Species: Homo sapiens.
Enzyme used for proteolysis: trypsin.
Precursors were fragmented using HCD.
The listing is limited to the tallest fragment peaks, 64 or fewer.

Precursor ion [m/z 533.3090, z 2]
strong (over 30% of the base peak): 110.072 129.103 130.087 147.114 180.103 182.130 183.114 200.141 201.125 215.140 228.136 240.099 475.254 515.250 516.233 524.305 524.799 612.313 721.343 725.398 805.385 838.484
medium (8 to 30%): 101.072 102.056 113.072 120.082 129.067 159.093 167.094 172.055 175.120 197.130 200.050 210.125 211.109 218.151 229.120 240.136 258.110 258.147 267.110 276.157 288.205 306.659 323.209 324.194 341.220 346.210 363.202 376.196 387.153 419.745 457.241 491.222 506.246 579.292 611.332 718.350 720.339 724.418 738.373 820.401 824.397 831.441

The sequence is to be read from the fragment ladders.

Neutral precursor mass: 1064.603 Da, from m/z 533.3090 at charge 2+.

Starting from water plus a proton (19.018), the y series reads from the C-terminus:
y1 147.114: +128.096 = K
y2 218.151: +71.037 = A
y3 346.210: +128.059 = Q
y4 475.254: +129.044 = a gap consistent with E
y5 612.313: +137.059 = H
y6 725.398: +113.085 = L/I
y7 838.484: +113.086 = L/I
Taking the last y ion from MH+ leaves 227.13 = a gap that may be A + R, or L/I + N, or Q + V (this step gives no order)

For the b series, read from the N-terminus and start from a proton (1.007):
b2 228.136: +227.129 = a gap that may be A + R, or L/I + N, or Q + V (this step gives no order)
b3 341.220: +113.084 = L/I

These steps get as far as [227.129]LLH[129.044]QAK, leaving the gaps open. Any L could be I.

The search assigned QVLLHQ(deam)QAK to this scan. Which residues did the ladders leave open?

The gap of 227.129 is QV, calculated 227.127.
The gap of 129.044 is Q(deam), calculated 129.043.
Whole peptide: calculated 1064.598 Da, measured 1064.603.

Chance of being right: 0.90
Alternative assignments: QVLLHQQ(deam)AK (prob. 0.10)
Explained peaks under the best match:
101.072	a1
110.072	imm. H
129.103	y1-H2O
130.087	y1-NH3
147.114	y1
200.141	a2
201.125	y2-NH3
210.125	b2-H2O
211.109	b2-NH3
218.151	y2
228.136	b2
258.110	internal Q(deam)Q
267.110	internal HQ(deam)
306.659	y5²⁺
323.209	b3-H2O
324.194	b3-NH3
341.220	b3
346.210	y3
363.202	y6²⁺
419.745	y7²⁺
457.241	y4-H2O
475.254	y4
524.305	prec-H2O²⁺
524.799	prec-NH3²⁺
612.313	y5
725.398	y6
831.441	b7-NH3
838.484	y7